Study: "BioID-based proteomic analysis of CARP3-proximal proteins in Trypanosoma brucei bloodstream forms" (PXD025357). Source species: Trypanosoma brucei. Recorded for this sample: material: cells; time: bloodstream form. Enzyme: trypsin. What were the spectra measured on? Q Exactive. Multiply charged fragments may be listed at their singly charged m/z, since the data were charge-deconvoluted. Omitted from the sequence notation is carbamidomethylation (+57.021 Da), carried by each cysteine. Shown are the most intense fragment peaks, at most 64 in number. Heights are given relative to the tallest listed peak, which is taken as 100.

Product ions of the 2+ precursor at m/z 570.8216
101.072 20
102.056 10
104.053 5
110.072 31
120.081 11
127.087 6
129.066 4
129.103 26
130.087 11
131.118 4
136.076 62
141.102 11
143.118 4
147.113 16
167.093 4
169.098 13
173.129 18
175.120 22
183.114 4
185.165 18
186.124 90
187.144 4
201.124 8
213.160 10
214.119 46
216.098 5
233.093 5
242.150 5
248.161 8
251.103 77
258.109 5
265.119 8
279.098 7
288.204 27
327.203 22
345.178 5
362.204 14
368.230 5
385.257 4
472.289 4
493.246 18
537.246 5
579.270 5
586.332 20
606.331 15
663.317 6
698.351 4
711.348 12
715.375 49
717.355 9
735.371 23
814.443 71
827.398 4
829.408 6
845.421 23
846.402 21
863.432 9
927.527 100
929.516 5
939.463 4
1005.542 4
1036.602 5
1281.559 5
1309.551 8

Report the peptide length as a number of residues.
Peptide length = 10 residues.

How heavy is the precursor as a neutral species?
Result 1139.629 Da; calc: (m/z − 1.00728) × 2.

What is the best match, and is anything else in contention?
NVLVENSPIR - 99%

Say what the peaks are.
927.527 (y8), 186.124 (a2), 814.443 (y7), 715.375 (y6), 214.119 (b2), 288.204 (y2), 327.203 (b3), 175.120 (y1), 586.332 (y5), 185.165 (int(VL-CO)), 102.056 (imm. E), 213.160 (int(VL)), 368.230 (y3-NH3), 472.289 (y4), 698.351 (y6-NH3), 385.257 (y3)

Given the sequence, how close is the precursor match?
Calculation gives m/z 570.8222, hence an error of -1.1 ppm.

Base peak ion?
For m/z 927.527, the assignment is y8: the last 8 residues (LVENSPIR), charge 1+.

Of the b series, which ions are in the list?
b2 and b3.

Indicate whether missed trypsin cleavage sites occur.
No, none.